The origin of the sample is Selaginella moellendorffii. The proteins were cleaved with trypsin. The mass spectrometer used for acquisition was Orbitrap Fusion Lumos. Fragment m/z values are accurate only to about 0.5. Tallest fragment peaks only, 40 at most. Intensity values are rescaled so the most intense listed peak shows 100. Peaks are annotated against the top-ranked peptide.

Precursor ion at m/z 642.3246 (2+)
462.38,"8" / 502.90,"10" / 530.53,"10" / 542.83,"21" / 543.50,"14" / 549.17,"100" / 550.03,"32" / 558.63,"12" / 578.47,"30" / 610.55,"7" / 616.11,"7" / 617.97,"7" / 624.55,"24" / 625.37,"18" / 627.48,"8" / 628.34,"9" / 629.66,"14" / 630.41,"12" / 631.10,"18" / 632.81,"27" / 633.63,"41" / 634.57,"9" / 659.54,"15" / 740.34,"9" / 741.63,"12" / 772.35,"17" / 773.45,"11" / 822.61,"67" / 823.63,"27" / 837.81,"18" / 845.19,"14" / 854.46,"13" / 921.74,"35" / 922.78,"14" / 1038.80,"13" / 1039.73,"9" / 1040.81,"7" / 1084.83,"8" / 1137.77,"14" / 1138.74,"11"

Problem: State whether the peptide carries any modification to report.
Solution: The answer is no.

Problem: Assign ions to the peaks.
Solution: y4 530.53, y5 +E 659.54, y6 +Y 822.61, y7 +V 921.74, y8 +Y 1084.83, y9++ +A 578.47, b5 462.38, b9 1038.80, b10 +V 1137.77, prec-H2O++ 633.63, y6 iso1 823.63, y7 iso1 922.78, b9 iso1 1039.73, b10 iso1 1138.74

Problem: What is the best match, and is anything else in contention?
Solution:
1. GAAYVYEHFVK (0.99)

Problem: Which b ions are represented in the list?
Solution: b5, b9 and b10.

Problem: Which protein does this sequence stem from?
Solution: HVA22-like protein (SELMODRAFT_405070, D8QYA9), residues 79 to 89.

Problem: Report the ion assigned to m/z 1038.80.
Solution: The peak at m/z 1038.80 is assigned to b9, which represents the first 9 residues (GAAYVYEHF), charge 1+.

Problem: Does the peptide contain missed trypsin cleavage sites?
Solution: None present.